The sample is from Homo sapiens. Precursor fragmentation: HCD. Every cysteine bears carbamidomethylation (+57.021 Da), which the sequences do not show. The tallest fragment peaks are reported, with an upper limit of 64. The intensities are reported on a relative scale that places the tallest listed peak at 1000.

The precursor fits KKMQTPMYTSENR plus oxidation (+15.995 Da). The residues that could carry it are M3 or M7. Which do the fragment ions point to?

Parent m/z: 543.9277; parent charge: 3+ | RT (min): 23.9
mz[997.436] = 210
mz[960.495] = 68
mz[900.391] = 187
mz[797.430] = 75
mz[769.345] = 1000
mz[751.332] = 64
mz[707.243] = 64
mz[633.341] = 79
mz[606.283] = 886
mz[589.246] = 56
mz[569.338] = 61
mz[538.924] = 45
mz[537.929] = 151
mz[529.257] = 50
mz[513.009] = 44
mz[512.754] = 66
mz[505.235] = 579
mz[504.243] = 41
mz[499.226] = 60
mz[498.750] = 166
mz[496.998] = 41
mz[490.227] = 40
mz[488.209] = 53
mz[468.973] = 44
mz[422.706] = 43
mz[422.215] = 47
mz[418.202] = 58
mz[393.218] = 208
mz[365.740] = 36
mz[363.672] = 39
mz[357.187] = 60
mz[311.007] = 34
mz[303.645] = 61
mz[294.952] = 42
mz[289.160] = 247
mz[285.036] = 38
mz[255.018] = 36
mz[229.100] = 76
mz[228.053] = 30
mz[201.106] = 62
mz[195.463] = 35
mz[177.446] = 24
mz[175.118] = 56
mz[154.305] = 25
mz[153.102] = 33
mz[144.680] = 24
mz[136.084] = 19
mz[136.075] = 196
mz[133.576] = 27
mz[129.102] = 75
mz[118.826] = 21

So it is M3: KKM[+15.9949]QTPMYTSENR. The modification must be on M3, not on M7, to fit b5 at 633.341, y7 at 900.391 and y8 at 997.436.

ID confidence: 0.99
Assigned peaks:
* 129.102 = b2++
* 136.075 = immonium Y
* 175.118 = y1
* 201.106 = internal PM-CO
* 229.100 = internal PM
* 289.160 = y2
* 303.645 = y5++
* 357.187 = b6-NH3++
* 418.202 = y3
* 422.215 = b7-H2O++
* 422.706 = b7-NH3++
* 488.209 = y4-NH3
* 499.226 = y8++
* 504.243 = b8-NH3++
* 505.235 = y4
* 512.754 = b8++
* 537.929 = precursor-H2O+++
* 569.338 = b5-CH4SO
* 606.283 = y5
* 633.341 = b5
* 751.332 = y12++
* 769.345 = y6
* 797.430 = b7-CH4SO
* 900.391 = y7
* 960.495 = b8-CH4SO
* 997.436 = y8